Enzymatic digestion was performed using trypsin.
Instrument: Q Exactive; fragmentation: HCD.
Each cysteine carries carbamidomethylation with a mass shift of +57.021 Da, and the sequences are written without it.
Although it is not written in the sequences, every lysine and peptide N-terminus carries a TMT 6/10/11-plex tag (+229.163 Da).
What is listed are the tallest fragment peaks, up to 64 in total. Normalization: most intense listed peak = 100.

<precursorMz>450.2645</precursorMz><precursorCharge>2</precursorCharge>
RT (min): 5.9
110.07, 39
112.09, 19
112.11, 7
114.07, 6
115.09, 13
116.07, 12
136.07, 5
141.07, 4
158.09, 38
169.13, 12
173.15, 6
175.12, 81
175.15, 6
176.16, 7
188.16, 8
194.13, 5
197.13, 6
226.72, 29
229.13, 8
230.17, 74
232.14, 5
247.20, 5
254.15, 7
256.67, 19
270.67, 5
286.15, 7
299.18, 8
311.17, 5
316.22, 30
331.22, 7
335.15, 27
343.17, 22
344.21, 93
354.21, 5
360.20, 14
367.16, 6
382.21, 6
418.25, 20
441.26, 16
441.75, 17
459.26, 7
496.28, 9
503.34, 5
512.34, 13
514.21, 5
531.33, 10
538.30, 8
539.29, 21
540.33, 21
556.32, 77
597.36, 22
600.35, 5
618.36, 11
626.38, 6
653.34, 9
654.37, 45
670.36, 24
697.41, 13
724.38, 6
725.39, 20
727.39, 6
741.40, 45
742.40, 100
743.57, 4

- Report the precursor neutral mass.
  Using (m/z − 1.00728) × 2, the mass is 898.514 Da.

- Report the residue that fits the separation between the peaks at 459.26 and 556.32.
  The gap equals 97.06 and corresponds to proline (P), which has a residue mass of 97.05.

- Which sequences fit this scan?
  NPVGGAR (prob. 0.99)

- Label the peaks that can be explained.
  imm. R-NH3 112.09, y1-NH3 158.09, PV-CO internal 169.13, y1 175.12, PV internal 197.13, y2-NH3 229.13, cleaved tag 230.17, PVG internal 254.15, y3-NH3 286.15, PVGG internal 311.17, a1 316.22, y4-NH3 343.17, b1 344.21, y4 360.20, PVGGA internal 382.21, b2 441.26, parent-NH3²⁺ 441.75, y5 459.26, a3 512.34, y6-NH3 539.29, b3 540.33, y6 556.32, b4 597.36, a5 626.38, b5 654.37

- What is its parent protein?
  NADH dehydrogenase [ubiquinone] iron-sulfur protein 1, mitochondrial (EMB1467, Q9FGI6), residues 58 to 64; number of other genes with the same peptide: 5.

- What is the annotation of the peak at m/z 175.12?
  The signal at m/z 175.12 is annotated y1: the last residue (R), charge 1+.